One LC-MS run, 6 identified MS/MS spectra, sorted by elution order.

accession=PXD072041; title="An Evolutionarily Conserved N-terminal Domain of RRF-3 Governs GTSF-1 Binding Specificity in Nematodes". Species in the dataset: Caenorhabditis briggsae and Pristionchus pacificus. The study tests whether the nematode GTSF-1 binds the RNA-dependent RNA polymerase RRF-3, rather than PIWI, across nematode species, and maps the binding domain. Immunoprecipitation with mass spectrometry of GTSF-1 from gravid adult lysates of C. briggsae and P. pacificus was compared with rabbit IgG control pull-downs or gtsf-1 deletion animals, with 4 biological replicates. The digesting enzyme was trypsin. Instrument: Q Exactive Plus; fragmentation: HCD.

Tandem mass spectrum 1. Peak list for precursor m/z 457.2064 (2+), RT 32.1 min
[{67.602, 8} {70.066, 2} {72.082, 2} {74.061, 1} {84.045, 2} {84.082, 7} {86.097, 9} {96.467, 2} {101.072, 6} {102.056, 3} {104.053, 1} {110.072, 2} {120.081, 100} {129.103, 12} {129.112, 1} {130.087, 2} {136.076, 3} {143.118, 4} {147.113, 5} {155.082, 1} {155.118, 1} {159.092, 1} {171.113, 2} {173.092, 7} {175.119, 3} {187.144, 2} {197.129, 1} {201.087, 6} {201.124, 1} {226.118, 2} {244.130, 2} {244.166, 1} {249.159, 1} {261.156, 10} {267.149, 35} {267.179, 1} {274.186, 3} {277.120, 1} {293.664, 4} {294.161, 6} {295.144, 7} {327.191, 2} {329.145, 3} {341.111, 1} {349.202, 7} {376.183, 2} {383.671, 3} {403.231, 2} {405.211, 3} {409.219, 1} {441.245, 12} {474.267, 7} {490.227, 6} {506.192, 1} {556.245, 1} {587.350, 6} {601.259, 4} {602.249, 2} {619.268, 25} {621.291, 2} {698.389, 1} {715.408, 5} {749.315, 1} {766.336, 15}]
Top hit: FFENDNK (0.99)
Calculated mass: 912.3977 Da
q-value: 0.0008
Assignments:
[{67.602, 8}(n/a) {70.066, 2}(n/a) {72.082, 2}(n/a) {74.061, 1}(n/a) {84.045, 2}(Imm-E-H2O) {84.082, 7}(Imm-K-NH3) {86.097, 9}(n/a) {96.467, 2}(n/a) {101.072, 6}(n/a) {102.056, 3}(Imm-E) {104.053, 1}(n/a) {110.072, 2}(n/a) {120.081, 100}(Imm-F) {129.103, 12}(y1-H2O) {129.112, 1}(n/a) {130.087, 2}(y1-NH3) {136.076, 3}(n/a) {143.118, 4}(n/a) {147.113, 5}(y1) {155.082, 1}(n/a) {155.118, 1}(n/a) {159.092, 1}(n/a) {171.113, 2}(n/a) {173.092, 7}(n/a) {175.119, 3}(n/a) {187.144, 2}(n/a) {197.129, 1}(n/a) {201.087, 6}(n/a) {201.124, 1}(n/a) {226.118, 2}(n/a) {244.130, 2}(y2-NH3) {244.166, 1}(n/a) {249.159, 1}(n/a) {261.156, 10}(y2) {267.149, 35}(a2) {267.179, 1}(n/a) {274.186, 3}(n/a) {277.120, 1}(FE internal) {293.664, 4}(n/a) {294.161, 6}(n/a) {295.144, 7}(b2) {327.191, 2}(n/a) {329.145, 3}(n/a) {341.111, 1}(n/a) {349.202, 7}(n/a) {376.183, 2}(y3) {383.671, 3}(y6 2+) {403.231, 2}(n/a) {405.211, 3}(n/a) {409.219, 1}(n/a) {441.245, 12}(n/a) {474.267, 7}(n/a) {490.227, 6}(y4) {506.192, 1}(n/a) {556.245, 1}(n/a) {587.350, 6}(n/a) {601.259, 4}(y5-H2O) {602.249, 2}(n/a) {619.268, 25}(y5) {621.291, 2}(n/a) {698.389, 1}(n/a) {715.408, 5}(n/a) {749.315, 1}(y6-NH3) {766.336, 15}(y6)]

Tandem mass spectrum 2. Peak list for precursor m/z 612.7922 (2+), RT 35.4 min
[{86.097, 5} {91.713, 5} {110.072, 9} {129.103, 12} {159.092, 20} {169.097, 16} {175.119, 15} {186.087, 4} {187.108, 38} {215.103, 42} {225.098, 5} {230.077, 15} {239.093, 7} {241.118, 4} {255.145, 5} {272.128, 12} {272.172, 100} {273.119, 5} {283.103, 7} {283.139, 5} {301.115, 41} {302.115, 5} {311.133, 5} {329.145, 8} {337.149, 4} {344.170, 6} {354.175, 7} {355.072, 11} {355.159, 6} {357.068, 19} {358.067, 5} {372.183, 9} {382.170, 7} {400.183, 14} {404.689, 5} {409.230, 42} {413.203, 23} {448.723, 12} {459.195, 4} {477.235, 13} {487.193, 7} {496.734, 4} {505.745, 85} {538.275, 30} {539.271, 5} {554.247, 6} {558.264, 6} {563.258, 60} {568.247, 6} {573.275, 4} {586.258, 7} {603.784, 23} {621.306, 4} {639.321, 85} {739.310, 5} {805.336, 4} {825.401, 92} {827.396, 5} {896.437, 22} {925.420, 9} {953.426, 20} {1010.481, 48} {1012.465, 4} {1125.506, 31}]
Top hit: VDGGAWTEHPR (0.99)
Calculated mass: 1223.5683 Da
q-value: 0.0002
Assignments:
[{86.097, 5}(n/a) {91.713, 5}(n/a) {110.072, 9}(Imm-H) {129.103, 12}(n/a) {159.092, 20}(Imm-W) {169.097, 16}(n/a) {175.119, 15}(y1) {186.087, 4}(GGA internal) {187.108, 38}(a2) {215.103, 42}(b2) {225.098, 5}(n/a) {230.077, 15}(DGG internal) {239.093, 7}(n/a) {241.118, 4}(n/a) {255.145, 5}(y2-NH3) {272.128, 12}(b3) {272.172, 100}(y2) {273.119, 5}(n/a) {283.103, 7}(n/a) {283.139, 5}(n/a) {301.115, 41}(DGGA internal) {302.115, 5}(n/a) {311.133, 5}(b4-H2O) {329.145, 8}(b4) {337.149, 4}(n/a) {344.170, 6}(n/a) {354.175, 7}(n/a) {355.072, 11}(n/a) {355.159, 6}(n/a) {357.068, 19}(n/a) {358.067, 5}(n/a) {372.183, 9}(n/a) {382.170, 7}(b5-H2O) {400.183, 14}(b5) {404.689, 5}(y6-NH3 2+) {409.230, 42}(y3) {413.203, 23}(y6 2+) {448.723, 12}(y7 2+) {459.195, 4}(n/a) {477.235, 13}(y8 2+) {487.193, 7}(n/a) {496.734, 4}(y9-H2O 2+) {505.745, 85}(y9 2+) {538.275, 30}(y4) {539.271, 5}(n/a) {554.247, 6}(y10-H2O 2+) {558.264, 6}(a6) {563.258, 60}(y10 2+) {568.247, 6}(b6-H2O) {573.275, 4}(n/a) {586.258, 7}(b6) {603.784, 23}(parent-H2O 2+) {621.306, 4}(y5-H2O) {639.321, 85}(y5) {739.310, 5}(n/a) {805.336, 4}(n/a) {825.401, 92}(y6) {827.396, 5}(n/a) {896.437, 22}(y7) {925.420, 9}(n/a) {953.426, 20}(n/a) {1010.481, 48}(y9) {1012.465, 4}(n/a) {1125.506, 31}(y10)]

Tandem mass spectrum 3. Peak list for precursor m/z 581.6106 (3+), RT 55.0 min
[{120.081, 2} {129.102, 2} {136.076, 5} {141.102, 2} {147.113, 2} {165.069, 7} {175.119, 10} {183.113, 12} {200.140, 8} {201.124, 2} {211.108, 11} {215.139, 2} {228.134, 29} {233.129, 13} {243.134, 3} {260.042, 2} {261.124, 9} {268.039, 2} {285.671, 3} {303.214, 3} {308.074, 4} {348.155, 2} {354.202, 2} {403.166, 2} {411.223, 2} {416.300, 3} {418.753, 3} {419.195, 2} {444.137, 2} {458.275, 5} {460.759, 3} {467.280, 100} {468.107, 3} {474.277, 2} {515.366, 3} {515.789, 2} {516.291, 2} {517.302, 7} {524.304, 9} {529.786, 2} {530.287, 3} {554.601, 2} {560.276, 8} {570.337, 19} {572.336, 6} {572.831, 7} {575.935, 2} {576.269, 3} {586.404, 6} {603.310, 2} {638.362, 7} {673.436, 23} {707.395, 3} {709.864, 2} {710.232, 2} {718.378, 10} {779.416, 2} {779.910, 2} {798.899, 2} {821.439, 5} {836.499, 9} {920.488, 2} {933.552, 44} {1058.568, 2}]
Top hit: M(+15.99)C(+57.02)C(+57.02)LELVNHPAVQR (0.99)
Calculated mass: 1741.8062 Da
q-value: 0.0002
Assignments:
[{120.081, 2}(n/a) {129.102, 2}(n/a) {136.076, 5}(n/a) {141.102, 2}(n/a) {147.113, 2}(n/a) {165.069, 7}(n/a) {175.119, 10}(y1) {183.113, 12}(n/a) {200.140, 8}(n/a) {201.124, 2}(n/a) {211.108, 11}(n/a) {215.139, 2}(n/a) {228.134, 29}(n/a) {233.129, 13}(n/a) {243.134, 3}(n/a) {260.042, 2}(n/a) {261.124, 9}(n/a) {268.039, 2}(n/a) {285.671, 3}(y5 2+) {303.214, 3}(n/a) {308.074, 4}(b2) {348.155, 2}(n/a) {354.202, 2}(y6 2+) {403.166, 2}(n/a) {411.223, 2}(y7 2+) {416.300, 3}(n/a) {418.753, 3}(n/a) {419.195, 2}(n/a) {444.137, 2}(n/a) {458.275, 5}(n/a) {460.759, 3}(y8 2+) {467.280, 100}(n/a) {468.107, 3}(b3) {474.277, 2}(n/a) {515.366, 3}(n/a) {515.789, 2}(n/a) {516.291, 2}(n/a) {517.302, 7}(y9 2+) {524.304, 9}(n/a) {529.786, 2}(n/a) {530.287, 3}(n/a) {554.601, 2}(n/a) {560.276, 8}(parent-CH4SO 3+) {570.337, 19}(y5) {572.336, 6}(n/a) {572.831, 7}(n/a) {575.935, 2}(parent-NH3 3+) {576.269, 3}(parent-NH3 3+ iso1) {586.404, 6}(n/a) {603.310, 2}(n/a) {638.362, 7}(y11 2+) {673.436, 23}(n/a) {707.395, 3}(y6) {709.864, 2}(y12-NH3 2+) {710.232, 2}(b5) {718.378, 10}(y12 2+) {779.416, 2}(n/a) {779.910, 2}(n/a) {798.899, 2}(n/a) {821.439, 5}(y7) {836.499, 9}(n/a) {920.488, 2}(n/a) {933.552, 44}(n/a) {1058.568, 2}(n/a)]

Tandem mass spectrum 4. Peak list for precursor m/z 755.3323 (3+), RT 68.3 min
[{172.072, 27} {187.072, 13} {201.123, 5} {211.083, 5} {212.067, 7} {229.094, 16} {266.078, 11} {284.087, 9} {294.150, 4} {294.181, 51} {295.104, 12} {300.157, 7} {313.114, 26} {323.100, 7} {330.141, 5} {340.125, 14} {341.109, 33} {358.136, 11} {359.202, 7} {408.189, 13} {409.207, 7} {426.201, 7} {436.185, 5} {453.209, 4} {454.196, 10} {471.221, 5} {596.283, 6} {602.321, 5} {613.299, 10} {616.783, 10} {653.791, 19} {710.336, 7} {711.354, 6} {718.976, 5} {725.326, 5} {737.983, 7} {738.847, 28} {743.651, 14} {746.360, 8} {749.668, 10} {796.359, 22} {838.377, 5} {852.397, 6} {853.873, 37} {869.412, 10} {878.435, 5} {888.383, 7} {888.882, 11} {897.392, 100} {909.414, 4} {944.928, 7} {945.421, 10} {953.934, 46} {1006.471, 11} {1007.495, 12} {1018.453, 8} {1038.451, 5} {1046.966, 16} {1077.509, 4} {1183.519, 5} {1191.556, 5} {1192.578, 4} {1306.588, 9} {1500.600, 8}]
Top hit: GNGELSDDGIDNAHQQGFDFK (0.99)
Calculated mass: 2262.9778 Da
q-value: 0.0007
Assignments:
[{172.072, 27}(b2) {187.072, 13}(GE internal) {201.123, 5}(LS internal) {211.083, 5}(b3-H2O) {212.067, 7}(b3-NH3) {229.094, 16}(b3) {266.078, 11}(n/a) {284.087, 9}(n/a) {294.150, 4}(n/a) {294.181, 51}(y2) {295.104, 12}(n/a) {300.157, 7}(GEL internal) {313.114, 26}(n/a) {323.100, 7}(n/a) {330.141, 5}(a4) {340.125, 14}(b4-H2O) {341.109, 33}(b4-NH3) {358.136, 11}(b4) {359.202, 7}(n/a) {408.189, 13}(n/a) {409.207, 7}(y3) {426.201, 7}(y7-H2O 2+) {436.185, 5}(n/a) {453.209, 4}(b5-H2O) {454.196, 10}(b5-NH3) {471.221, 5}(b5) {596.283, 6}(y10 2+) {602.321, 5}(n/a) {613.299, 10}(y5) {616.783, 10}(n/a) {653.791, 19}(y11 2+) {710.336, 7}(y12 2+) {711.354, 6}(n/a) {718.976, 5}(n/a) {725.326, 5}(n/a) {737.983, 7}(n/a) {738.847, 28}(y13 2+) {743.651, 14}(n/a) {746.360, 8}(n/a) {749.668, 10}(n/a) {796.359, 22}(y14 2+) {838.377, 5}(n/a) {852.397, 6}(y7-NH3) {853.873, 37}(y15 2+) {869.412, 10}(y7) {878.435, 5}(n/a) {888.383, 7}(y16-H2O 2+) {888.882, 11}(y16-NH3 2+) {897.392, 100}(y16 2+) {909.414, 4}(n/a) {944.928, 7}(y17-H2O 2+) {945.421, 10}(y17-NH3 2+) {953.934, 46}(y17 2+) {1006.471, 11}(y8) {1007.495, 12}(n/a) {1018.453, 8}(y18 2+) {1038.451, 5}(y19-NH3 2+) {1046.966, 16}(y19 2+) {1077.509, 4}(y9) {1183.519, 5}(n/a) {1191.556, 5}(y10) {1192.578, 4}(n/a) {1306.588, 9}(y11) {1500.600, 8}(n/a)]

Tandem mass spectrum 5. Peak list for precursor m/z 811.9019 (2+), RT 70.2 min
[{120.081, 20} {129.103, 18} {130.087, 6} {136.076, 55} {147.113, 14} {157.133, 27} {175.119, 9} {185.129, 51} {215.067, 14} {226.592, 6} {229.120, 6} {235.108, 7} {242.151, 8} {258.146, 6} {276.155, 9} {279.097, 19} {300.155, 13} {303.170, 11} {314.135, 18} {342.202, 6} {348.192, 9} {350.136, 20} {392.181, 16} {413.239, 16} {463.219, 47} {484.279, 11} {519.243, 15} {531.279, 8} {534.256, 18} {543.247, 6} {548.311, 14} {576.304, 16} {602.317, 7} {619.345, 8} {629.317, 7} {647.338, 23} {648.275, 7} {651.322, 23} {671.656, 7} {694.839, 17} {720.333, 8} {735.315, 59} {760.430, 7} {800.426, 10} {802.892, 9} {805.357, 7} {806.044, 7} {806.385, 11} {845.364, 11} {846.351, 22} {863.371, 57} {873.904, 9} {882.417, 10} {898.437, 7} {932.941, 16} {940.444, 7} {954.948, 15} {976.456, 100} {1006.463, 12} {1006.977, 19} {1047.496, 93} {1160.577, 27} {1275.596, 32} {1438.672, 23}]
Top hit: LAYDLALQSENEEK (0.99)
Calculated mass: 1621.7835 Da
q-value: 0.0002
Assignments:
[{120.081, 20}(n/a) {129.103, 18}(y1-H2O) {130.087, 6}(y1-NH3) {136.076, 55}(Imm-Y) {147.113, 14}(y1) {157.133, 27}(a2) {175.119, 9}(n/a) {185.129, 51}(b2) {215.067, 14}(n/a) {226.592, 6}(n/a) {229.120, 6}(DL internal) {235.108, 7}(AY internal) {242.151, 8}(LQ internal) {258.146, 6}(y2-H2O) {276.155, 9}(y2) {279.097, 19}(YD internal) {300.155, 13}(DLA internal) {303.170, 11}(n/a) {314.135, 18}(n/a) {342.202, 6}(n/a) {348.192, 9}(b3) {350.136, 20}(AYD internal) {392.181, 16}(YDL internal) {413.239, 16}(DLAL internal) {463.219, 47}(b4) {484.279, 11}(n/a) {519.243, 15}(y4) {531.279, 8}(n/a) {534.256, 18}(n/a) {543.247, 6}(n/a) {548.311, 14}(a5) {576.304, 16}(b5) {602.317, 7}(n/a) {619.345, 8}(a6) {629.317, 7}(n/a) {647.338, 23}(b6) {648.275, 7}(y5) {651.322, 23}(n/a) {671.656, 7}(n/a) {694.839, 17}(n/a) {720.333, 8}(n/a) {735.315, 59}(y6) {760.430, 7}(b7) {800.426, 10}(n/a) {802.892, 9}(parent-H2O 2+) {805.357, 7}(n/a) {806.044, 7}(n/a) {806.385, 11}(n/a) {845.364, 11}(y7-H2O) {846.351, 22}(y7-NH3) {863.371, 57}(y7) {873.904, 9}(n/a) {882.417, 10}(n/a) {898.437, 7}(n/a) {932.941, 16}(n/a) {940.444, 7}(n/a) {954.948, 15}(n/a) {976.456, 100}(y8) {1006.463, 12}(n/a) {1006.977, 19}(n/a) {1047.496, 93}(y9) {1160.577, 27}(y10) {1275.596, 32}(y11) {1438.672, 23}(y12)]

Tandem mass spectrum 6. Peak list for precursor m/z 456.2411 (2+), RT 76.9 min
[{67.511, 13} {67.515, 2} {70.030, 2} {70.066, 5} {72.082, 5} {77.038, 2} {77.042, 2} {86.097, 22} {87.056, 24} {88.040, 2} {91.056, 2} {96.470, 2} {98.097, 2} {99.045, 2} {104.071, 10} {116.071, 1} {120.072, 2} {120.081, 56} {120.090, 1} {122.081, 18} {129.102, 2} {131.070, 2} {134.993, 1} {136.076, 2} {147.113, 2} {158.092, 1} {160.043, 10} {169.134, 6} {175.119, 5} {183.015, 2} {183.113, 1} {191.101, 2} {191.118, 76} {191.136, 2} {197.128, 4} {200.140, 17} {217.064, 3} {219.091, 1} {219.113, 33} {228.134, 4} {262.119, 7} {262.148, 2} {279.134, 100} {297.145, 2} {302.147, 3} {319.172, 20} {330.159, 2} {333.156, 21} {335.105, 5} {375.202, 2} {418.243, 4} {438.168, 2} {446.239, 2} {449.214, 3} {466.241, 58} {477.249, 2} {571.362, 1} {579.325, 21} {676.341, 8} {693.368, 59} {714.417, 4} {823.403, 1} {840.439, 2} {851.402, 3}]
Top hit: AFNIFGSR (0.99)
Calculated mass: 910.4661 Da
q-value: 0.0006
Assignments:
[{67.511, 13}(n/a) {67.515, 2}(n/a) {70.030, 2}(n/a) {70.066, 5}(n/a) {72.082, 5}(n/a) {77.038, 2}(n/a) {77.042, 2}(n/a) {86.097, 22}(Imm-L/I) {87.056, 24}(Imm-N) {88.040, 2}(n/a) {91.056, 2}(n/a) {96.470, 2}(n/a) {98.097, 2}(n/a) {99.045, 2}(n/a) {104.071, 10}(n/a) {116.071, 1}(n/a) {120.072, 2}(n/a) {120.081, 56}(Imm-F) {120.090, 1}(n/a) {122.081, 18}(n/a) {129.102, 2}(n/a) {131.070, 2}(n/a) {134.993, 1}(n/a) {136.076, 2}(n/a) {147.113, 2}(n/a) {158.092, 1}(y1-NH3) {160.043, 10}(n/a) {169.134, 6}(n/a) {175.119, 5}(y1) {183.015, 2}(n/a) {183.113, 1}(n/a) {191.101, 2}(n/a) {191.118, 76}(a2) {191.136, 2}(n/a) {197.128, 4}(n/a) {200.140, 17}(NI-CO internal) {217.064, 3}(n/a) {219.091, 1}(n/a) {219.113, 33}(b2) {228.134, 4}(NI internal) {262.119, 7}(FN internal) {262.148, 2}(y2) {279.134, 100}(n/a) {297.145, 2}(n/a) {302.147, 3}(y3-NH3) {319.172, 20}(y3) {330.159, 2}(n/a) {333.156, 21}(b3) {335.105, 5}(n/a) {375.202, 2}(FNI internal) {418.243, 4}(a4) {438.168, 2}(n/a) {446.239, 2}(b4) {449.214, 3}(y4-NH3) {466.241, 58}(y4) {477.249, 2}(n/a) {571.362, 1}(n/a) {579.325, 21}(y5) {676.341, 8}(y6-NH3) {693.368, 59}(y6) {714.417, 4}(n/a) {823.403, 1}(y7-NH3) {840.439, 2}(y7) {851.402, 3}(n/a)]